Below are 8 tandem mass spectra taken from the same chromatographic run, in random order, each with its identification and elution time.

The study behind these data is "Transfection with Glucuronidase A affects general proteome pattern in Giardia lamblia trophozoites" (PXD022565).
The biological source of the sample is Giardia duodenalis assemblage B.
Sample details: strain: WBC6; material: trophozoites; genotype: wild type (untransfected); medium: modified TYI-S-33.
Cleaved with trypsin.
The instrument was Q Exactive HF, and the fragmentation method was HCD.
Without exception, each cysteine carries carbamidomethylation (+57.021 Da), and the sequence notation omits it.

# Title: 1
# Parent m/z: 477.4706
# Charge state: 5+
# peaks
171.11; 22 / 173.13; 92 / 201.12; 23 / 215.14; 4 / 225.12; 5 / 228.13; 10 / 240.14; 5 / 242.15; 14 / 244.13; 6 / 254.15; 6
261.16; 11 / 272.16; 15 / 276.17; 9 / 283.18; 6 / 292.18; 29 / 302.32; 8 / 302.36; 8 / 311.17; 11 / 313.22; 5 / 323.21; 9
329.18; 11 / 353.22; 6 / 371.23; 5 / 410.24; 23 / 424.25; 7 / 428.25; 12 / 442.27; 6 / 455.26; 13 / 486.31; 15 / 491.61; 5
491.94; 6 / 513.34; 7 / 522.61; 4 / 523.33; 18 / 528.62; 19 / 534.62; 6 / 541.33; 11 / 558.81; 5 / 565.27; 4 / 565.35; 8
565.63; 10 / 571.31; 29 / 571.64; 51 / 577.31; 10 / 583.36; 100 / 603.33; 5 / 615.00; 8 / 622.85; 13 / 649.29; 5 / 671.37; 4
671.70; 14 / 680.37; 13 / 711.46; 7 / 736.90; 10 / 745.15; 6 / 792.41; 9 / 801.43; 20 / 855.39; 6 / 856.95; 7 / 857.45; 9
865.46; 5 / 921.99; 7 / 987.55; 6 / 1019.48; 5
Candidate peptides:
  TVAVGIIQEIDKEEFKPPKGGK	very strong
Labelled peaks: 171.11 -> internal VA; 173.13 -> a_2; 201.12 -> b_2; 228.13 -> internal AVG; 242.15 -> internal IQ; 244.13 -> y_3-NH3; 254.15 -> b_3-H2O; 261.16 -> y_3; 272.16 -> b_3; 276.17 -> internal FK; 283.18 -> internal PKG; 292.18 -> y_6++; 323.21 -> internal KPP; 353.22 -> b_4-H2O; 371.23 -> b_4; 410.24 -> b_5-H2O; 428.25 -> b_5; 486.31 -> y_5; 491.61 -> y_13+++; 523.33 -> b_6-H2O; 534.62 -> y_14+++; 541.33 -> b_6; 558.81 -> y_10++; 577.31 -> y_15+++; 583.36 -> y_6; 615.00 -> y_16+++; 622.85 -> y_11++; 671.37 -> y_12-H2O++; 671.70 -> y_18+++; 680.37 -> y_12++; 711.46 -> y_7; 736.90 -> y_13++; 792.41 -> y_14-H2O++; 801.43 -> y_14++; 856.95 -> y_15-NH3++; 857.45 -> y_15-NH3++ isotope; 865.46 -> y_15++; 921.99 -> y_16++; 987.55 -> y_9
Eluted at 41.5 min

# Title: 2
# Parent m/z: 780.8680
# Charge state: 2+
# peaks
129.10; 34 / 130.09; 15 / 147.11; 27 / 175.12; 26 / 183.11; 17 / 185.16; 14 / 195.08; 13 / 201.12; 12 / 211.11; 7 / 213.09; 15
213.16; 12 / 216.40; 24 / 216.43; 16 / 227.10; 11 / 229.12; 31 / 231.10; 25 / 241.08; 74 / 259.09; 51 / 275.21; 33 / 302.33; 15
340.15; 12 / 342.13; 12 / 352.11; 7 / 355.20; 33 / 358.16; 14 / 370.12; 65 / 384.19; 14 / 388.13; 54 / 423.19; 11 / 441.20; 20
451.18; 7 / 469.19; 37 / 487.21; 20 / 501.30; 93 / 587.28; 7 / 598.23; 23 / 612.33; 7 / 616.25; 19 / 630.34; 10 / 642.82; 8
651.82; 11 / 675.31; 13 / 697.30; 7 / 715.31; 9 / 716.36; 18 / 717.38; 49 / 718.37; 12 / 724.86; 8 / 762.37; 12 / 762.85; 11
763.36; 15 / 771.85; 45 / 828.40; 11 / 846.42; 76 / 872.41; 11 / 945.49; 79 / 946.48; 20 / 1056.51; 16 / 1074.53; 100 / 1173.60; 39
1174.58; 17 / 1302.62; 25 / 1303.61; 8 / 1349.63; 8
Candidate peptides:
  EEEVEVESEPEKK	very strong
Labelled peaks: 129.10 -> y_1-H2O; 130.09 -> y_1-NH3; 147.11 -> y_1; 201.12 -> internal EV-CO; 211.11 -> internal EV-H2O; 227.10 -> internal EP; 229.12 -> internal EV; 231.10 -> a_2; 241.08 -> b_2-H2O; 259.09 -> b_2; 275.21 -> y_2; 340.15 -> internal EEV-H2O; 355.20 -> internal PEK; 358.16 -> internal EEV; 370.12 -> b_3-H2O; 388.13 -> b_3; 469.19 -> b_4-H2O; 487.21 -> b_4; 501.30 -> y_4; 598.23 -> b_5-H2O; 612.33 -> y_5-H2O; 616.25 -> b_5; 642.82 -> y_11-H2O++; 651.82 -> y_11++; 715.31 -> b_6; 717.38 -> y_6; 771.85 -> precursor-H2O++; 846.42 -> y_7; 945.49 -> y_8; 1074.53 -> y_9; 1173.60 -> y_10
Eluted at 16.1 min

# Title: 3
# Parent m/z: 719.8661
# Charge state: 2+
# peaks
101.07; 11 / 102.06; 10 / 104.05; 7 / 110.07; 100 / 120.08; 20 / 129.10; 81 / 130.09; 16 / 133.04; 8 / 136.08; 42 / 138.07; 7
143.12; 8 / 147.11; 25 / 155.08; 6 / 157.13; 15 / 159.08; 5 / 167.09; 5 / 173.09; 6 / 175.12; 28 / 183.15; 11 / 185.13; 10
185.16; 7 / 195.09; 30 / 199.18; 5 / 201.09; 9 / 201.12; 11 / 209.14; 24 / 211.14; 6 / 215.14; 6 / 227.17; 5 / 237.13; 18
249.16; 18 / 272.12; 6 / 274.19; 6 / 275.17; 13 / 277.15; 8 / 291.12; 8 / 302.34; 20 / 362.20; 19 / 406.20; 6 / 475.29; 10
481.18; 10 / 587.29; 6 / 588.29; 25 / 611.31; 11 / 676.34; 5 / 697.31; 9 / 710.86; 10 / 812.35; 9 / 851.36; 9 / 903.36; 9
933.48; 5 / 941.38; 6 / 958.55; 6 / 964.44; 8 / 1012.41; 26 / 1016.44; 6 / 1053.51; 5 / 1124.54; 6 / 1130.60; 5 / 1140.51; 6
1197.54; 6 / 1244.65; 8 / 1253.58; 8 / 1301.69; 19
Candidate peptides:
  HGNGDLEQILSGAK	very strong
Labelled peaks: 101.07 -> Q immonium; 102.06 -> E immonium; 110.07 -> H immonium; 129.10 -> y_1-H2O; 130.09 -> y_1-NH3; 147.11 -> y_1; 167.09 -> a_2; 195.09 -> b_2; 201.12 -> y_2-NH3; 275.17 -> y_3; 291.12 -> b_3-H2O; 362.20 -> y_4; 475.29 -> y_5; 481.18 -> b_5; 710.86 -> precursor-H2O++; 851.36 -> b_8; 958.55 -> y_9; 964.44 -> b_9; 1130.60 -> y_11; 1244.65 -> y_12
Eluted at 35.0 min

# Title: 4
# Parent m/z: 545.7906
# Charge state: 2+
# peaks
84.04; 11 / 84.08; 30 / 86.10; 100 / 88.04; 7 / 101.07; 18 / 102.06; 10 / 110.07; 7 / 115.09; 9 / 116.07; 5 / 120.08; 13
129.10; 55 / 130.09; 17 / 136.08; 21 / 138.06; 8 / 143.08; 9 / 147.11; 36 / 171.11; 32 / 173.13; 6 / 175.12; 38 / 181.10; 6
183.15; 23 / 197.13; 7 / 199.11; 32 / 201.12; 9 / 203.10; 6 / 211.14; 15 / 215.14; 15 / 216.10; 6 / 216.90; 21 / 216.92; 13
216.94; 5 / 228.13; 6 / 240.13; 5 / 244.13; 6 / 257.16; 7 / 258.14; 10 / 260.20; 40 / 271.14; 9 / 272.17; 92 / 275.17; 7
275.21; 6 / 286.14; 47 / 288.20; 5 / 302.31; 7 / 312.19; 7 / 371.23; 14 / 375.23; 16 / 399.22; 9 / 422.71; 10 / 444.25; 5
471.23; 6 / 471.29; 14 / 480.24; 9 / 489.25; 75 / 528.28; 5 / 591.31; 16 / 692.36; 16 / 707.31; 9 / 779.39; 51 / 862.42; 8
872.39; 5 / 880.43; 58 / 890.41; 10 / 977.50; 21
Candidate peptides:
  IPTSTSTVER	very strong
Labelled peaks: 84.04 -> E-H2O immonium; 86.10 -> L/I immonium; 102.06 -> E immonium; 175.12 -> y_1; 183.15 -> a_2; 211.14 -> b_2; 286.14 -> internal PTS; 312.19 -> b_3; 371.23 -> a_4; 399.22 -> b_4; 480.24 -> y_9-H2O++; 489.25 -> y_9++; 591.31 -> y_5; 692.36 -> y_6; 779.39 -> y_7; 862.42 -> y_8-H2O; 880.43 -> y_8; 977.50 -> y_9
Eluted at 17.2 min

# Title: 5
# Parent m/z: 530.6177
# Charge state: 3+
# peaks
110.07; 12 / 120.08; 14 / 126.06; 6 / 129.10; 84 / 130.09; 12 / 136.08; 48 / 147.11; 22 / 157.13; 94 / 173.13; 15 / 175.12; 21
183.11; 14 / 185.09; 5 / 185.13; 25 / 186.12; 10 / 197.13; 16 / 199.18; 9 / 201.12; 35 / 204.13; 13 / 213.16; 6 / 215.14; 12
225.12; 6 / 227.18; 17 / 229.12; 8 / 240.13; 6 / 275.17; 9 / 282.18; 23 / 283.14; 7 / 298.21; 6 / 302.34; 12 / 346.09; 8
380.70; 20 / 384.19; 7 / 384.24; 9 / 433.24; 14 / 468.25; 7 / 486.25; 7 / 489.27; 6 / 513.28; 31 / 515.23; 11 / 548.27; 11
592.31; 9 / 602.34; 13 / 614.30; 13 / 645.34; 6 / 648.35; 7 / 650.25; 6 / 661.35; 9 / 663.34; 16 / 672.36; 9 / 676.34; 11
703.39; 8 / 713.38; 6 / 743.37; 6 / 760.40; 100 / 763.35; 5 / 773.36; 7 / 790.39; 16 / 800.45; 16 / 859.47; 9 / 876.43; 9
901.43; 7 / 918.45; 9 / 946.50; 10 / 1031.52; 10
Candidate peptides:
  RNIEYNPTINIDK	strong
Labelled peaks: 129.10 -> y_1-H2O; 130.09 -> y_1-NH3; 136.08 -> Y immonium; 147.11 -> y_1; 384.24 -> b_3; 489.27 -> y_4; 513.28 -> b_4; 648.35 -> a_5; 676.34 -> b_5; 773.36 -> b_6-NH3; 790.39 -> b_6; 800.45 -> y_7
Further peaks fit a co-eluting peptide: AIDEKLQELDGTAGK (3+, m/z 529.95): 185.13 -> b_2; 204.13 -> y_2; 275.17 -> y_3; 433.24 -> y_5; 548.27 -> y_6; 918.45 -> y_9
Eluted at 28.5 min

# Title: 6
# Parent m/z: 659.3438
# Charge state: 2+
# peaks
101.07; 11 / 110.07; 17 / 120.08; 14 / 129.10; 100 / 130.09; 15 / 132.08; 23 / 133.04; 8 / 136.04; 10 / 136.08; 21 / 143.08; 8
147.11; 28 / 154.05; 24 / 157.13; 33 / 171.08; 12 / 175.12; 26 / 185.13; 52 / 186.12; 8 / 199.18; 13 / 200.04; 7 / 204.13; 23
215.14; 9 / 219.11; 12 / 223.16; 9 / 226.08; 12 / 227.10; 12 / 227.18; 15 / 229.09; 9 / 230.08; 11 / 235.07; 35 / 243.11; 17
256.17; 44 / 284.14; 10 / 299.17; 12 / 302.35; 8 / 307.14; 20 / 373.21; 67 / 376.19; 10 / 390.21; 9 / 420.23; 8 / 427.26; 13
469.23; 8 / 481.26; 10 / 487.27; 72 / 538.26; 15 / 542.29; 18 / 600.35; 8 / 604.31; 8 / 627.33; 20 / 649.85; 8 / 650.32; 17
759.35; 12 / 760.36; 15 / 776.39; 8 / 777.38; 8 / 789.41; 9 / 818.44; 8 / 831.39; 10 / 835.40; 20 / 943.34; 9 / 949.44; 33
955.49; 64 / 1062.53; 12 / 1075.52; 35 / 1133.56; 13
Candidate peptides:
  IAALNGQTEICK	very strong
Labelled peaks: 101.07 -> Q immonium; 129.10 -> y_1-H2O; 130.09 -> y_1-NH3; 133.04 -> C(cam) immonium; 147.11 -> y_1; 157.13 -> a_2; 185.13 -> b_2; 256.17 -> b_3; 299.17 -> internal ALN; 307.14 -> y_2; 420.23 -> y_3; 650.32 -> y_5; 835.40 -> y_7; 949.44 -> y_8; 1062.53 -> y_9; 1133.56 -> y_10
Further peaks fit a co-eluting peptide: SM[Oxidation]KPEEIPWGK (2+, m/z 659.33): 204.13 -> y_2; 235.07 -> b_2; 390.21 -> y_3; 487.27 -> y_4; 600.35 -> y_5; 955.49 -> y_8
Eluted at 25.5 min

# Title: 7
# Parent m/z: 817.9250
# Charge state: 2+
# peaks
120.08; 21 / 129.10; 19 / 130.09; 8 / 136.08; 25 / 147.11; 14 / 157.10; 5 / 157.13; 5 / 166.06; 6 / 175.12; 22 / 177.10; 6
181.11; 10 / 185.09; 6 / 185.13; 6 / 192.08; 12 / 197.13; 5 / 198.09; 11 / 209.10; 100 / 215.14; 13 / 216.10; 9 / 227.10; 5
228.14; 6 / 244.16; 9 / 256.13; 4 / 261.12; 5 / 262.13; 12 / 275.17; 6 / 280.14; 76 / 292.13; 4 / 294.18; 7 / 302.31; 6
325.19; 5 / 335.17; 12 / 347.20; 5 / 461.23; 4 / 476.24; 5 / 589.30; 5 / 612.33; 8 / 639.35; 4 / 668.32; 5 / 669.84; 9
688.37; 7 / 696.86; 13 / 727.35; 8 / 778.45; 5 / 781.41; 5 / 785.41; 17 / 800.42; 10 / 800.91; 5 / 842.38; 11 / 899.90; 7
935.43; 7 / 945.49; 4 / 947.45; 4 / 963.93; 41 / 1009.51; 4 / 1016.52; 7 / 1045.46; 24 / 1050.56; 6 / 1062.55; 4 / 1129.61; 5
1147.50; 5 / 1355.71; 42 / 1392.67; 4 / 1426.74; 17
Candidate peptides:
  AHAPELAEQLVEAEK	very strong
Labelled peaks: 129.10 -> y_1-H2O; 130.09 -> y_1-NH3; 147.11 -> y_1; 157.13 -> internal LA-CO; 181.11 -> a_2; 185.13 -> internal LA; 209.10 -> b_2; 227.10 -> internal PE; 262.13 -> b_3-H2O; 280.14 -> b_3; 347.20 -> y_3; 476.24 -> y_4; 668.32 -> internal PELAEQ; 669.84 -> y_12-NH3++; 945.49 -> y_8; 947.45 -> b_9; 1016.52 -> y_9; 1129.61 -> y_10; 1355.71 -> y_12; 1426.74 -> y_13
Eluted at 35.4 min

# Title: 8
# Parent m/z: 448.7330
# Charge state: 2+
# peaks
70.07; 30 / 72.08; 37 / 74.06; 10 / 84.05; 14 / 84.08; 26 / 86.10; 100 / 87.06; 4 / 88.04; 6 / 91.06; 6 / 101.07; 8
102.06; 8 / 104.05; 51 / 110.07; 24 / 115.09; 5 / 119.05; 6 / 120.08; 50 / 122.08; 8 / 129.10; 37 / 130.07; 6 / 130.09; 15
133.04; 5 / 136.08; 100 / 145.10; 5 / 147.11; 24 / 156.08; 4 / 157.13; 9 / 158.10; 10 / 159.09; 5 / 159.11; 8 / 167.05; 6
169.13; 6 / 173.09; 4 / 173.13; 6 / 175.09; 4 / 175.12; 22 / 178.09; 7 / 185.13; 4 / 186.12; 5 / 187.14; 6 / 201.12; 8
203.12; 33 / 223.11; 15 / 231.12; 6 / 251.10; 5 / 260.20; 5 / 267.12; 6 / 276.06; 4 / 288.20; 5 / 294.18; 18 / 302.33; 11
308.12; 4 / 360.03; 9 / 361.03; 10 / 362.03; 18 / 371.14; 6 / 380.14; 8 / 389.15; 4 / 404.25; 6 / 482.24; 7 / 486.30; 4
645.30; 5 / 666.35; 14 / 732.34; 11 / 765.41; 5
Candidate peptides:
  MVFDGSIK	very strong
Labelled peaks: 72.08 -> V immonium; 84.08 -> K-NH3 immonium; 86.10 -> L/I immonium; 88.04 -> D immonium; 104.05 -> M immonium; 120.08 -> F immonium; 129.10 -> y_1-H2O; 130.09 -> y_1-NH3; 147.11 -> y_1; 203.12 -> a_2; 231.12 -> b_2; 260.20 -> y_2; 404.25 -> y_4; 666.35 -> y_6; 732.34 -> b_7-H2O; 765.41 -> y_7
Eluted at 29.0 min